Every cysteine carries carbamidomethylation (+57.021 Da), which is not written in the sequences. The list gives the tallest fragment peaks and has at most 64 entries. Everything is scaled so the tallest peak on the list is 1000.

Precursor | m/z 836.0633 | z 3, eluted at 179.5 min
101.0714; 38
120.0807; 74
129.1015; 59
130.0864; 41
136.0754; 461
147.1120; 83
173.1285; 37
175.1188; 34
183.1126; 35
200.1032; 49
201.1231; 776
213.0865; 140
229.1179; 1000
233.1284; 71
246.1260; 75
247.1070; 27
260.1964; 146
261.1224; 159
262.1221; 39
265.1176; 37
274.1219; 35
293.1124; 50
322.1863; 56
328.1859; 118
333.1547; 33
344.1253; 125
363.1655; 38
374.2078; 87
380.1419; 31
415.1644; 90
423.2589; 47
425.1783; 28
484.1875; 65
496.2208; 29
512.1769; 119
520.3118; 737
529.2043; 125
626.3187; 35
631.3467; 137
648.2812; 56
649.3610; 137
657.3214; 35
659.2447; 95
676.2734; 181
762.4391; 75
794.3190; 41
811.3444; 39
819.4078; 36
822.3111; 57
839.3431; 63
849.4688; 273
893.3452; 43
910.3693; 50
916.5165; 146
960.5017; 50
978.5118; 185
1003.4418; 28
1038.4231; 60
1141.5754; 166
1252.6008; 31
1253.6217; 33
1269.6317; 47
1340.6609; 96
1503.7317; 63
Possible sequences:
- DLVPDMANFYAQYESIEPYLK	0.99
PTMs: none
Formula: C116H168N24O36S
Protein: Succinate dehydrogenase [ubiquinone] iron-sulfur subunit, mitochondrial (DPMN_124049, A0A9D4JRV0)
Measured neutral mass: 2505.168 Da
Fragment ions:
m/z 101.0714: immonium Q
m/z 120.0807: immonium F
m/z 129.1015: y1-H2O+
m/z 130.0864: y1-NH3+
m/z 136.0754: immonium Y
m/z 147.1120: y1+
m/z 200.1032: int(AQ)
m/z 201.1231: a2+
m/z 213.0865: int(PD)
m/z 229.1179: b2+
m/z 233.1284: int(PY-CO)
m/z 260.1964: y2+
m/z 261.1224: int(PY)
m/z 265.1176: int(YE-CO)
m/z 293.1124: int(YE)
m/z 328.1859: b3+
m/z 333.1547: int(ANF)
m/z 344.1253: int(PDM)
m/z 363.1655: int(YAQ)
m/z 374.2078: int(PYL)
m/z 380.1419: int(YES)
m/z 415.1644: int(PDMA)
m/z 423.2589: y3+
m/z 425.1783: int(NFY)
m/z 496.2208: int(ANFY)
m/z 520.3118: y4+
m/z 529.2043: int(PDMAN)
m/z 626.3187: y10-H2O++
m/z 631.3467: y5-H2O+
m/z 676.2734: int(PDMANF)
m/z 762.4391: y6+
m/z 849.4688: y7+
m/z 960.5017: y8-H2O+
m/z 978.5118: y8+
m/z 1141.5754: y9+
m/z 1252.6008: y10-NH3+
m/z 1269.6317: y10+
m/z 1340.6609: y11+
m/z 1503.7317: y12+

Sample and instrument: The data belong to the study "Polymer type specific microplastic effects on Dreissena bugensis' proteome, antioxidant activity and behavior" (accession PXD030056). Sample origin: Dreissena rostriformis bugensis. Sample details: material: digestive gland. The protein sample was treated with trypsin for digestion. Data were collected on Q Exactive HF-X.